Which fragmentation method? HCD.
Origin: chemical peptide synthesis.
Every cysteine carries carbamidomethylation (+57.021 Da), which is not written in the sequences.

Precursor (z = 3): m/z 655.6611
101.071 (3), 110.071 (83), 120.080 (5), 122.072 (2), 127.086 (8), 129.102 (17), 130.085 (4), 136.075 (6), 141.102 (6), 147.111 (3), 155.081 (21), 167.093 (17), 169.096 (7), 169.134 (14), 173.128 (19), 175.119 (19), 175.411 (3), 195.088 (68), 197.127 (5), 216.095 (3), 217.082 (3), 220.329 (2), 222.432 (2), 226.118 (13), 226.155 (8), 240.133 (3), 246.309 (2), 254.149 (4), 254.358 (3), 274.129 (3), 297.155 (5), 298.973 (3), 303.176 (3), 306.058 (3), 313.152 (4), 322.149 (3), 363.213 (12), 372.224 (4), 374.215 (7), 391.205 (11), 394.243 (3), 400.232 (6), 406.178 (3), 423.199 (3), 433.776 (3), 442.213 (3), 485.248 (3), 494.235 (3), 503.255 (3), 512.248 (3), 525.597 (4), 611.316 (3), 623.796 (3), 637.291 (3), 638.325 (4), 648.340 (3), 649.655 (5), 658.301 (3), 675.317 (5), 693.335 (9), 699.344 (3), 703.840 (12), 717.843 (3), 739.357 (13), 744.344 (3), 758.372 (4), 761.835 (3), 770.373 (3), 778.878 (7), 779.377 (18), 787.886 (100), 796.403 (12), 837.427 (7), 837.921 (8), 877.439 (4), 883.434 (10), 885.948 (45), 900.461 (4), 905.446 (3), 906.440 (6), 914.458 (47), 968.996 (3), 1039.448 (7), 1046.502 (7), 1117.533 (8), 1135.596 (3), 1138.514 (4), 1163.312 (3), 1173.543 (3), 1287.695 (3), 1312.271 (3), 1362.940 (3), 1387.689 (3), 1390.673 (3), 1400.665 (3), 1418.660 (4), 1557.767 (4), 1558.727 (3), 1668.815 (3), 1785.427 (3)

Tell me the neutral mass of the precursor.
By the relation M = (m/z − 1.00728) × 3, M is 1963.961 Da.

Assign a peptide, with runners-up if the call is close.
HGPVPAGSQAYSPGREAQR
Match confidence: 0.99

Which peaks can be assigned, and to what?
175.119 (y1), 303.176 (y2), 374.215 (y3), 503.255 (y4), 900.461 (y8), 703.840 (y13++), 739.357 (y14++), 787.886 (y15++), 837.427 (y16++), 885.948 (y17++), 914.458 (y18++), 195.088 (b2), 391.205 (b4), 485.248 (y4-H2O), 699.344 (y6-NH3), 796.403 (y7-NH3), 883.434 (y8-NH3), 1046.502 (y9-NH3), 1117.533 (y10-NH3), 778.878 (y15-H2O++), 779.377 (y15-NH3++), 877.439 (y17-NH3++), 905.446 (y18-H2O++), 274.129 (b3-H2O), 167.093 (a2), 363.213 (a4), 649.655 (precursor-H2O+++), 127.086 (int. GP-CO), 141.102 (int. PA-CO), 155.081 (int. GP), 169.096 (int. PA), 169.134 (int. PV-CO), 197.127 (int. PV), 226.118 (int. PAG), 254.149 (int. GPV), 313.152 (int. PAGS), 512.248 (int. PAGSQA), 101.071 (immonium Q), 110.071 (immonium H), 136.075 (immonium Y), 837.921 (y16++ isotope)